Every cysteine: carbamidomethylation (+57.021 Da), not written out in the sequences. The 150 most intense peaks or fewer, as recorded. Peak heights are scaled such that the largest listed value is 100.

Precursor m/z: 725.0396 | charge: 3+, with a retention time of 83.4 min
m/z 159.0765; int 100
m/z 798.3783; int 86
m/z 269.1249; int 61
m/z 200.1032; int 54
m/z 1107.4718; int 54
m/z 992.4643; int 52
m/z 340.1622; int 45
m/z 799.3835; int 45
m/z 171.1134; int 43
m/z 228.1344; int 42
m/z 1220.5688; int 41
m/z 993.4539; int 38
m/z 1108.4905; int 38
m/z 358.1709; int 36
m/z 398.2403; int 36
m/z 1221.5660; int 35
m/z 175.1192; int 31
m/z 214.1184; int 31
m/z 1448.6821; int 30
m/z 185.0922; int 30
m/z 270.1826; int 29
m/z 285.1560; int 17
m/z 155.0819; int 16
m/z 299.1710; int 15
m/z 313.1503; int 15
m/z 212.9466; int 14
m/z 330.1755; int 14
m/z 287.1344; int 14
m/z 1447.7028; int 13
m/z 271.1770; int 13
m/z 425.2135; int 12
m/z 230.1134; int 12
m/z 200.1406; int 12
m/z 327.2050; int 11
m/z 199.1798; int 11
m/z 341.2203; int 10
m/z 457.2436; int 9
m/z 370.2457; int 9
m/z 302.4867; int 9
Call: SAAGAVVAVNLLDGHPFEYSR (99%)
Modified residues: none
Molecular formula: C97H149N27O30
Calculated mass: 2172.0964 Da
Error: +0.3 ppm
Explained intensity: 81%
Bond coverage: 12 of 20
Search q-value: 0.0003
Measured neutral mass: 2172.097 Da
Marked peaks: b2 at 159.0765, internal AV at 171.1134, y1 at 175.1192, internal AAG at 200.1032, internal NL-CO at 200.1406, internal VN at 214.1184, internal NL at 228.1344, b3 at 230.1134, b4-H2O at 269.1249, internal AVV at 270.1826, internal AVN at 285.1560, b4 at 287.1344, internal AGAV at 299.1710, internal VNL at 327.2050, a5 at 330.1755, b5-H2O at 340.1622, internal NLL at 341.2203, b5 at 358.1709, internal AVNL at 398.2403, y3 at 425.2135, b6 at 457.2436, y6 at 798.3783, y6 iso1 at 799.3835, y8 at 992.4643, y9 at 1107.4718, y10 at 1220.5688, y10 iso1 at 1221.5660, y12 at 1447.7028

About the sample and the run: The sample comes from Microbacterium sp. Experimental condition: strain: HG3. Proteolysis was carried out with trypsin. The experiment used Q Exactive HF as its mass spectrometer.